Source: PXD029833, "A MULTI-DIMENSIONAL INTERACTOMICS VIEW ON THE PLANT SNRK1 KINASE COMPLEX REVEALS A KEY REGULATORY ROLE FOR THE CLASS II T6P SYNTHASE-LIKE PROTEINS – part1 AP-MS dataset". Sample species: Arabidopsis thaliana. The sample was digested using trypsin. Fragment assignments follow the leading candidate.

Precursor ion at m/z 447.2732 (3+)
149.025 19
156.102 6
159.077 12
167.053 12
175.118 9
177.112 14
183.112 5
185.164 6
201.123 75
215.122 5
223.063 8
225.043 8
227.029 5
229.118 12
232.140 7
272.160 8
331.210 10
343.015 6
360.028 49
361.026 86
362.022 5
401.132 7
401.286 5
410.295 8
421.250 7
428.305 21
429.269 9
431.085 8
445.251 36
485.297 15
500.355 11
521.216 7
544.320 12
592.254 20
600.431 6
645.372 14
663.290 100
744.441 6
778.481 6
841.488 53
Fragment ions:
  159.077 b2
  175.118 y1
  232.140 y2
  272.160 b3
  331.210 y3
  421.250 y8^2
  445.251 y4
  485.297 y9^2
  544.320 y5
  645.372 y6
  744.441 y7
  778.481 b8-18
  841.488 y8
ID: SALVKPVTVNVGR (prob. 0.99)
Matched intensity: 27% | Backbone bonds with an ion: 11 of 12 | Neutral mass: 1338.798 Da | Residues whose order the peaks leave open: S1-A2